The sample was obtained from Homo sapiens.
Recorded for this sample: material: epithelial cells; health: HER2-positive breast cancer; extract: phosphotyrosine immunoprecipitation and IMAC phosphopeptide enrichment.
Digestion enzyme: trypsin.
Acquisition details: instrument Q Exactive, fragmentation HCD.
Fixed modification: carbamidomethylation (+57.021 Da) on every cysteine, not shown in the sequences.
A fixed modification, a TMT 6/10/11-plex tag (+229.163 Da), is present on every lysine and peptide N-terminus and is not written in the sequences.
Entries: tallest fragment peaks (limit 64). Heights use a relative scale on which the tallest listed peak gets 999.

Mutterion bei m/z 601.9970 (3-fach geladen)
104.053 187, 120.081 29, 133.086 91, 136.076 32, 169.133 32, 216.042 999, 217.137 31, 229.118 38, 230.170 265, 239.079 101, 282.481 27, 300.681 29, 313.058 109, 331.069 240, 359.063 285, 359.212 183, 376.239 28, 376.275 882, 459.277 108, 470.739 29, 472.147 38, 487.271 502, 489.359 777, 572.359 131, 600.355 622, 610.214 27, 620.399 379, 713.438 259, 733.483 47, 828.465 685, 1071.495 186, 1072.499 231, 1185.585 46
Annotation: 216.042: imm Y(ph), 376.275: y1, 489.359: y2, 828.465: b5, 600.355: b3, 487.271: b2, 620.399: y3, 359.063: DY[Phospho] internal, 230.170: intact tag, 713.438: b4, 331.069: DY[Phospho]-CO internal, 1072.499: b6 isotope, 104.053: imm M, 1071.495: b6, 359.212: b1, 572.359: a3, 459.277: a2, 733.483: y4, 472.147: IDY[Phospho] internal, 229.118: ID internal, 136.076: imm Y
Candidate: EQLIDY[Phospho]LMLK
Estimated confidence: 99%
Monoisotopic mass: 1802.9659 Da; Precursor mass error: +1.8 ppm; Share of listed intensity explained: 92%; Cleavages seen: 9 of 9; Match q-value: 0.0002; Species: Homo sapiens; Observed mass: 1802.969 Da; Order taken from the database: none